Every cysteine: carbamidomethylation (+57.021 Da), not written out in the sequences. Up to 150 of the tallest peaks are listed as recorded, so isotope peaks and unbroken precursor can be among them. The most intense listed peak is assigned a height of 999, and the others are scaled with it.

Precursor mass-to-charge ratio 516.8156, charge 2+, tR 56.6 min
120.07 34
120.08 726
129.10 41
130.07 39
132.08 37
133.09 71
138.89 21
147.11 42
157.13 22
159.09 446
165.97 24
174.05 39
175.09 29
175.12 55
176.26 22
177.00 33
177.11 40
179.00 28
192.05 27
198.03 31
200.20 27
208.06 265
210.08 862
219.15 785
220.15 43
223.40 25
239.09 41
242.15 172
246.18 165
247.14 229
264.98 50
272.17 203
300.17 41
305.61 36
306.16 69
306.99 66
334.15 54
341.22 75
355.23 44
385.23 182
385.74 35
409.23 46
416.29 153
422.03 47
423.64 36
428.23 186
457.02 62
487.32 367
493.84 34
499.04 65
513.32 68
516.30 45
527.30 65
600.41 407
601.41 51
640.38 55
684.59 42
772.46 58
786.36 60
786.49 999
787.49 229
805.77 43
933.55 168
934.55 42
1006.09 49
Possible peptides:
#1 VFWIAGIVK: 99%
Calculated mass: 1031.6168 Da
Error: -0.1 ppm
Intensity explained: 68%
Bonds covered: 7 of 8
Fragment assignments: y7 = 786.49; a2 = 219.15; imm F = 120.08; imm W = 159.09; y6 = 600.41; y5 = 487.32; y7 isotope = 787.49; b2 = 247.14; WI-CO internal = 272.17; WIAG internal = 428.23; y7-NH3 2+ = 385.23; IAG internal = 242.15; y8 = 933.55; y2 = 246.18; y4 = 416.29; AGIV internal = 341.22; FW-CO internal = 306.16; FW internal = 334.15; IAGI internal = 355.23; a2 isotope = 220.15; y1 = 147.11; y8 isotope = 934.55; WI internal = 300.17; y1-H2O = 129.10; y7-NH3 2+ isotope = 385.74

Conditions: Organism: Homo sapiens. Cleavage enzyme: trypsin. Peptide fragmentation: HCD.